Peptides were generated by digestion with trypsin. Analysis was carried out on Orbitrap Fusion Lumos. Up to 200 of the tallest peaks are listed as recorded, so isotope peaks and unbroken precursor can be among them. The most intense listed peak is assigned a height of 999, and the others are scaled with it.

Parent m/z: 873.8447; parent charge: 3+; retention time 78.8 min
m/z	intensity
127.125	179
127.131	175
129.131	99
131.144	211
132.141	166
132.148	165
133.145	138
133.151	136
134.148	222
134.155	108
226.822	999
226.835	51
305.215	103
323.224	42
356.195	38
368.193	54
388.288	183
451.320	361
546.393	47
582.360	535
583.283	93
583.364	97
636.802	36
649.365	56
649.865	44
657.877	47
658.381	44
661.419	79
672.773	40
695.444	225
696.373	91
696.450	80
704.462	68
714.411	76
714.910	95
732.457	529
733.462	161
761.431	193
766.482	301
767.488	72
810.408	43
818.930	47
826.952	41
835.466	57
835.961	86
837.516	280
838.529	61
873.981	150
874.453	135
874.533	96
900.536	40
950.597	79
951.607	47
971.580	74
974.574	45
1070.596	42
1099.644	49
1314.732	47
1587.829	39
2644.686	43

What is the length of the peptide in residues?
The peptide is 19 residues long.

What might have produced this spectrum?
1. ADLK(+304.21)PAAQTNINQLAAIMK(+304.21), almost certain, 99%

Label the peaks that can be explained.
y1 451.320
y2 582.360
y3 695.444
y4 766.482
y5 837.516
y6 950.597
b4 732.457
b6 900.536
b7 971.580
b8 1099.644
b10 1314.732
b10(2+) 657.877
b11(2+) 714.411
b13(2+) 835.466
b10-17(2+) 649.365
b13-17(2+) 826.952
a4 704.462
internal-INQ 356.195
internal-PAAQ 368.193
internal-LK(+304.21) 546.393
internal-PAAQTN 583.283
internal-DLK(+304.21) 661.419
tag ion 305.215
reporter ion 127.125
reporter ion 127.131
reporter ion 129.131
reporter ion 131.144
reporter ion 132.141
reporter ion 132.148
reporter ion 133.145
reporter ion 133.151
reporter ion 134.148
reporter ion 134.155
y2 iso1 583.364
b10-17(2+) iso1 649.865
b10(2+) iso1 658.381
y3 iso1 696.450
b11(2+) iso1 714.910
b4 iso1 733.462
y4 iso1 767.488
b13(2+) iso1 835.961
y6 iso1 951.607

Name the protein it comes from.
Putative outer membrane protein (yiaD, Q6MJK7), residues 109 to 127.